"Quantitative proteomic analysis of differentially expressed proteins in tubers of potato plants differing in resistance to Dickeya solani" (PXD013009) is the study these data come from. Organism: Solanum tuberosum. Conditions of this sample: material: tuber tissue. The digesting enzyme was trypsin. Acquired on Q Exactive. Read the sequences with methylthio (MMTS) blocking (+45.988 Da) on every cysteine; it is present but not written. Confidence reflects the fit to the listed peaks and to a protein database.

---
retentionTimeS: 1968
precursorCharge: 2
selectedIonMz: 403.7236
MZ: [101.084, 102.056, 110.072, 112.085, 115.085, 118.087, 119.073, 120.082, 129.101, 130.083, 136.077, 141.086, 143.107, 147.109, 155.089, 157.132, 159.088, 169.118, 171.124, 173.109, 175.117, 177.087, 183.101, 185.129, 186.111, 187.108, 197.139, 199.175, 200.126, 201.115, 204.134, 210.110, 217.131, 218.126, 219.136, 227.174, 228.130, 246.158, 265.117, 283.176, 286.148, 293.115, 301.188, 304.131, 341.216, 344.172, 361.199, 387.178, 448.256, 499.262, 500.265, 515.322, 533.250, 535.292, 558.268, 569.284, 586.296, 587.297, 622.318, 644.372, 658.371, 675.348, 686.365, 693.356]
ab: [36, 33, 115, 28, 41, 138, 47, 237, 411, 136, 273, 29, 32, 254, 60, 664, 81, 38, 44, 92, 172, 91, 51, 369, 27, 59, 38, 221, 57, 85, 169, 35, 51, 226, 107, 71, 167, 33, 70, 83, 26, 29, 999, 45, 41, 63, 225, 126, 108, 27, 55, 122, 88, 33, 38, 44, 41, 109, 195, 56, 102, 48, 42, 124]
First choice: LASSFPGK, very high
Modifications: none
Formula: C37H59N9O11
Calculated monoisotopic mass: 805.4334 Da
Matched intensity: 45%
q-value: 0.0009
Precursor neutral mass: 805.433 Da
Stretches of unproven order: G7-K8
Ion assignments: 204.134 [y2], 301.188 [y3], 448.256 [y4], 535.292 [y5], 622.318 [y6], 693.356 [y7], 185.129 [b2], 129.101 [y1-H2O], 187.108 [y2-NH3], 283.176 [y3-H2O], 675.348 [y7-H2O], 157.132 [a2], 120.082 [immonium F]